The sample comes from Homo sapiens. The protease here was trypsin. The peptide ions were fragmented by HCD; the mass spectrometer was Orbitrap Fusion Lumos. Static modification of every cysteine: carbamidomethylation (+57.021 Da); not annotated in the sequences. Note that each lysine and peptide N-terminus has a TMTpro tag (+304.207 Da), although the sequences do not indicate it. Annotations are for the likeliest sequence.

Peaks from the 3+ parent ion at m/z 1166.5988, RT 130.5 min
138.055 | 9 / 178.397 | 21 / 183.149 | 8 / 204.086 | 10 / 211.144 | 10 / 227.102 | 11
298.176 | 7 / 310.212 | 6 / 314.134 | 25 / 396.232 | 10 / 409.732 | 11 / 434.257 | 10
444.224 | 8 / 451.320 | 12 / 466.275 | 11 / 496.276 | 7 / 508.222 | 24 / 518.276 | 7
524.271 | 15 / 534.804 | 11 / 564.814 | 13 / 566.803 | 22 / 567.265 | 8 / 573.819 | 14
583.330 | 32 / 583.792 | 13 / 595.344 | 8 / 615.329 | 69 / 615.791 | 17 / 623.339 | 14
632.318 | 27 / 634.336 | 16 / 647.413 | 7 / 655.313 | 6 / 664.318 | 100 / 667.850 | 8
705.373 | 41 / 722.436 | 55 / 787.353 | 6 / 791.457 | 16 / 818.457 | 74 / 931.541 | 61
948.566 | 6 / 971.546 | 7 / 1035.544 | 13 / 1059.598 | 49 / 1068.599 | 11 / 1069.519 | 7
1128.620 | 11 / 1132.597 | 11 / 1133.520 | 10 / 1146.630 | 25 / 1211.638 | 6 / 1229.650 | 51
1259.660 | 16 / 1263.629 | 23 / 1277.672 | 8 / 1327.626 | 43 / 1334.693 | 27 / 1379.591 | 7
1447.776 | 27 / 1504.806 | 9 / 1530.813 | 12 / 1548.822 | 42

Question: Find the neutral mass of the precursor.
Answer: From (m/z − 1.00728) × 3 we get 3496.775 Da.

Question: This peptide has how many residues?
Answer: 27 amino acid residues.

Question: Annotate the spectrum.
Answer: 451.320 [y1 +K], 722.436 [y4 +PSS], 1133.520 [y7 +PM[Oxidation]S[Phospho]], 567.265 [y7++], 615.791 [y8++ +P], 1327.626 [y9 +P], 664.318 [y9++], 434.257 [b1 +E], 634.336 [b3 +AE], 705.373 [b4 +A], 818.457 [b5 +L], 931.541 [b6 +L], 1059.598 [b7 +Q], 1146.630 [b8 +S], 1277.672 [b9 +M], 1334.693 [b10 +G], 1447.776 [b11 +L], 1548.822 [b12 +T], 791.457 [y5-H3PO4], 396.232 [y5-H3PO4++], 1035.544 [y7-H3PO4], 1069.519 [y7-CH4SO], 518.276 [y7-H3PO4++], 1132.597 [y8-H3PO4], 566.803 [y8-H3PO4++], 583.792 [y8-CH4SO++], 1229.650 [y9-H3PO4], 1263.629 [y9-CH4SO], 615.329 [y9-H3PO4++], 632.318 [y9-CH4SO++], 655.313 [y9-H2O++], 1128.620 [b8-H2O], 1259.660 [b9-H2O], 1530.813 [b12-H2O], 183.149 [PI-CO internal], 211.144 [PI internal], 227.102 [PE internal], 298.176 [SPI internal], 310.212 [PIV internal], 314.134 [PES internal], 524.271 [PESPI internal], 623.339 [PESPIV internal]

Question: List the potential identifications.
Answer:
  EAEALLQSMGLTPESPIVPPPM[Oxidation]S[Phospho]PSSK | 99%